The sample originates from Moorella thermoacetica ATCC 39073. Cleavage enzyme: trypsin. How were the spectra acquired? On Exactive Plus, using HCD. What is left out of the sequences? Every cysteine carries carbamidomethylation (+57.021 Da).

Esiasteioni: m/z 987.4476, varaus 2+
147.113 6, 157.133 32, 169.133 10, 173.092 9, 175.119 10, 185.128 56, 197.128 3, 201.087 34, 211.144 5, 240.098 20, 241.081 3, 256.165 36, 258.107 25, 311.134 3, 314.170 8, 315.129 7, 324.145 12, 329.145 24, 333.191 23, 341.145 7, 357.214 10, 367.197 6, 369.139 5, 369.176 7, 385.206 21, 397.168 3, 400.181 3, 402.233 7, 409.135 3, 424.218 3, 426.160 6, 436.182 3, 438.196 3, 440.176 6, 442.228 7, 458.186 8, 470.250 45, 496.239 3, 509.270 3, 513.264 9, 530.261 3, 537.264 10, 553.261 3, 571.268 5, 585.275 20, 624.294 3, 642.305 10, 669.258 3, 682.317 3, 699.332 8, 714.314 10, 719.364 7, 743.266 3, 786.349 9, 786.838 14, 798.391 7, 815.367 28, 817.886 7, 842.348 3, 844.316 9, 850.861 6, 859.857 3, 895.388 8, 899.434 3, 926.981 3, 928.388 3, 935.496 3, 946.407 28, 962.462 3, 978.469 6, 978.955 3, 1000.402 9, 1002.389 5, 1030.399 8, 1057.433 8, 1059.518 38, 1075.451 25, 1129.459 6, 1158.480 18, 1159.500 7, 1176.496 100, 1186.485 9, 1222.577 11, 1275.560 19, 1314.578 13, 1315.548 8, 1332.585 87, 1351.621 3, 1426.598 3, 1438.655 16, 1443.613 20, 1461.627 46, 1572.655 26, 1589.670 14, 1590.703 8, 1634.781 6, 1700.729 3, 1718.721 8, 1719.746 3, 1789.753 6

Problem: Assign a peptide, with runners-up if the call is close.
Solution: ALAEQEGVTEMTEDHWK
Chance of being right: 0.99

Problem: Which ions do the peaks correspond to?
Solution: 147.11 -> y1, 157.13 -> a2, 173.09 -> internal AE-CO, 185.13 -> b2, 201.09 -> internal AE, 240.10 -> internal EQ-H2O, 256.17 -> b3, 258.11 -> internal EQ, 311.13 -> internal AEQ-H2O, 314.17 -> internal LAE, 315.13 -> internal QEG, 324.15 -> internal HW, 329.15 -> internal AEQ, 333.19 -> y2, 357.21 -> a4, 367.20 -> b4-H2O, 385.21 -> b4, 442.23 -> internal LAEQ, 458.19 -> internal AEQE, 470.25 -> y3, 496.24 -> b5-NH3, 513.26 -> b5, 585.28 -> y4, 624.29 -> b6-H2O, 642.31 -> b6, 699.33 -> b7, 714.31 -> y5, 786.35 -> y13-H2O++, 786.84 -> y13-NH3++, 798.39 -> b8, 815.37 -> y6, 850.86 -> y14-H2O++, 859.86 -> y14++, 895.39 -> y15++, 899.43 -> b9, 928.39 -> y7-H2O, 946.41 -> y7, 1057.43 -> y8-H2O, 1075.45 -> y8, 1158.48 -> y9-H2O, 1176.50 -> y9, 1275.56 -> y10, 1314.58 -> y11-H2O, 1315.55 -> y11-NH3, 1332.59 -> y11, 1443.61 -> y12-H2O, 1461.63 -> y12, 1572.66 -> y13-NH3, 1589.67 -> y13, 1700.73 -> y14-H2O, 1718.72 -> y14, 1789.75 -> y15

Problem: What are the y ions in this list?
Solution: y1, y2, y3, y4, y5, y6, y7, y8, y9, y10, y11, y12, y13, y14 and y15.

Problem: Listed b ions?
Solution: b2, b3, b4, b5, b6, b7, b8 and b9.

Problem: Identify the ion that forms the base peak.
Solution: m/z 1176.496 is due to y9, that is, the last 9 residues (TEMTEDHWK), charge 1+.

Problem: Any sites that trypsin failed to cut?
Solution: None.